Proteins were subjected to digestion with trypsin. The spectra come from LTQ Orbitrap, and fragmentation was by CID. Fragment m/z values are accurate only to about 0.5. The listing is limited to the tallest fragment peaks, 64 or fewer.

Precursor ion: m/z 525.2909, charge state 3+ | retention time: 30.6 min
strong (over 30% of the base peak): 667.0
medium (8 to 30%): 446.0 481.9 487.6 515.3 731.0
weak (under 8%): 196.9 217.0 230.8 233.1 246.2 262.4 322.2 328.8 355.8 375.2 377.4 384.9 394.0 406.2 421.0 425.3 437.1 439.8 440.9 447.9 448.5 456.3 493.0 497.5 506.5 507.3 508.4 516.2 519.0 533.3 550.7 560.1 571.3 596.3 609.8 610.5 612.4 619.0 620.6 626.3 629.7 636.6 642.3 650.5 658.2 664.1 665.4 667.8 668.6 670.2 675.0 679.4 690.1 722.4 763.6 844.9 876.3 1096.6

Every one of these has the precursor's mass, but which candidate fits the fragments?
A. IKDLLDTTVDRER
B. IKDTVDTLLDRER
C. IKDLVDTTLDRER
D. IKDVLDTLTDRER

IKDVLDTLTDRER, option D. Matches (b and y ions) = 5 for A, 4 for B, 5 for C and 7 for D.

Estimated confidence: near certain
Identified fragments:
| m/z | ion |
|---|---|
| 230.8 | y3^2+ |
| 446.0 | y7^2+ |
| 560.1 | y9^2+ |
| 667.0 | y11^2+ |
| 731.0 | y12^2+ |
| 487.6 | y12^3+ |
| 456.3 | b4 |
| 481.9 | y12-H2O^3+ |
| 1096.6 | b10-H2O |